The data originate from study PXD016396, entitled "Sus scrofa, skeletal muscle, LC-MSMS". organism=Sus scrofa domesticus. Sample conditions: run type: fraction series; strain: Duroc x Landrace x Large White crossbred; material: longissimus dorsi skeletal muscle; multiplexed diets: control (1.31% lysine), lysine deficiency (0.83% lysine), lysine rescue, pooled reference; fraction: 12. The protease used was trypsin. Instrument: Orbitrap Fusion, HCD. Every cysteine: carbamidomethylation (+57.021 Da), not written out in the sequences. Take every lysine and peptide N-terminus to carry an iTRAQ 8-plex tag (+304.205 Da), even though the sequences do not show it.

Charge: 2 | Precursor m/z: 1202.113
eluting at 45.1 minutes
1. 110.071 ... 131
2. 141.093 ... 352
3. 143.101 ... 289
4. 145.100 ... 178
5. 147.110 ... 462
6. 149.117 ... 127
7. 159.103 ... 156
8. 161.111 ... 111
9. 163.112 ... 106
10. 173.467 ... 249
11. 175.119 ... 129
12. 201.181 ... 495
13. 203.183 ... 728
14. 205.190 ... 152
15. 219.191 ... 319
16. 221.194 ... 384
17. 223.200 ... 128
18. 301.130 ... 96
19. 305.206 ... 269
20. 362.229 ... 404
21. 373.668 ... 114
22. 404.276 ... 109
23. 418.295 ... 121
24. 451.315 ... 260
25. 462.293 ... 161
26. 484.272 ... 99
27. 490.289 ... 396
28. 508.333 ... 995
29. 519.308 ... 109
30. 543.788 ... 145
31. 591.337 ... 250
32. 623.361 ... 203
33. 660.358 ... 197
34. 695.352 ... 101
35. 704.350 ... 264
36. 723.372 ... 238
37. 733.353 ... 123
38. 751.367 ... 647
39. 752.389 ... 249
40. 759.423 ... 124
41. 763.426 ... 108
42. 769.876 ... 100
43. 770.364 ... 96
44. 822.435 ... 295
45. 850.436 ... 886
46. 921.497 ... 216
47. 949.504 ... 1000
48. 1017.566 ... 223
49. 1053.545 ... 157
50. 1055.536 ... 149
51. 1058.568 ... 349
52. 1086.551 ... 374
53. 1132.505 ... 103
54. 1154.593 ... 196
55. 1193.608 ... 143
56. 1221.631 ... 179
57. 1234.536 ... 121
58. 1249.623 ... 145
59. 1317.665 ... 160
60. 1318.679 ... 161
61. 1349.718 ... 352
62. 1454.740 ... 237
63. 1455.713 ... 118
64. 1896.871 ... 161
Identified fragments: 451.315 -> y_1 +K | 508.333 -> y_2 +G | 623.361 -> y_3 +D | 1053.545 -> y_7 | 1154.593 -> y_8 +T | 1317.665 -> y_9 +Y | 362.229 -> b_1 +G | 490.289 -> b_2 +Q | 591.337 -> b_3 +T | 751.367 -> b_4 +C | 850.436 -> b_5 +V | 949.504 -> b_6 +V | 1086.551 -> b_7 +H | 1249.623 -> b_8 +Y | 704.350 -> b_10^2 +TG | 769.876 -> b_11^2 +M | 733.353 -> b_4-H2O | 695.352 -> b_10-H2O^2 | 462.293 -> a_2 | 723.372 -> a_4 | 822.435 -> a_5 | 1058.568 -> a_7 | 1221.631 -> a_8 | 1193.608 -> precursor-NH3^2 | 301.130 -> HY internal | 110.071 -> imm H | 1318.679 -> y_9 M+1
Proposed sequence: GQTCVVHYTGMLEDGK
Probability: 99%
Bonds covered: 14 of 15
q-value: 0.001